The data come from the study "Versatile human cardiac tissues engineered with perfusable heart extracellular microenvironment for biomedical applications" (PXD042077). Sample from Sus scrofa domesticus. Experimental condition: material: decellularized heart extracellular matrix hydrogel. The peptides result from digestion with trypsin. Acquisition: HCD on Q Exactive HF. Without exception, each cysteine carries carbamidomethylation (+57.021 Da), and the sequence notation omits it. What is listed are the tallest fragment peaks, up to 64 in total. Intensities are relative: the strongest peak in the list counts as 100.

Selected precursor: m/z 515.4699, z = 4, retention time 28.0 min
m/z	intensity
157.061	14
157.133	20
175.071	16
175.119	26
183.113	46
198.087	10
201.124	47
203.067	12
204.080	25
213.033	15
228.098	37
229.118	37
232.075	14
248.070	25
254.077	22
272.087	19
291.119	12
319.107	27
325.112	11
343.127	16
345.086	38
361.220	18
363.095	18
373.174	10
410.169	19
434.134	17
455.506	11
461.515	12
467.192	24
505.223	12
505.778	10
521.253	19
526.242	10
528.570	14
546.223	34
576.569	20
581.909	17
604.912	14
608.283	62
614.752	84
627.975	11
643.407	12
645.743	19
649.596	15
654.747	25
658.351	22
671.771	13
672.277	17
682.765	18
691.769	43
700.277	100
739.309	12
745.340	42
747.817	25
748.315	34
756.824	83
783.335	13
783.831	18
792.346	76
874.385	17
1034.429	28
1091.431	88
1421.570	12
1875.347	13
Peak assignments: {"int. DS-CO": 175.071, "y1": 175.119, "a2": 201.124, "int. DS": 203.067, "int. CA-CO": 204.080, "b2": 229.118, "int. CA": 232.075, "int. SC": 248.070, "int. SCA": 319.107, "int. DSC-H2O": 345.086, "y3": 361.220, "int. DSC": 363.095, "y6^2+": 373.174, "y10^3+": 410.169, "int. DSCA": 434.134, "y12^3+": 467.192, "y4": 521.253, "y14^3+": 528.570, "y9^2+": 546.223, "y15^3+": 581.909, "y5": 608.283, "y10^2+": 614.752, "y11^2+": 671.771, "y11^2+ isotope": 672.277, "y12-NH3^2+": 691.769, "y12^2+": 700.277, "y6": 745.340, "y13-H2O^2+": 747.817, "y13-NH3^2+": 748.315, "y13^2+": 756.824, "y14-H2O^2+": 783.335, "y14-NH3^2+": 783.831, "y14^2+": 792.346, "y7": 874.385, "y8": 1034.429, "y9": 1091.431}
Peptide call: LDSCALGNHGCEHSCVSR, almost certain
Mods: only the fixed ones
Chemical formula: C79H127N29O30S3
Bond coverage: 15 of 17
Observed mass: 2057.850 Da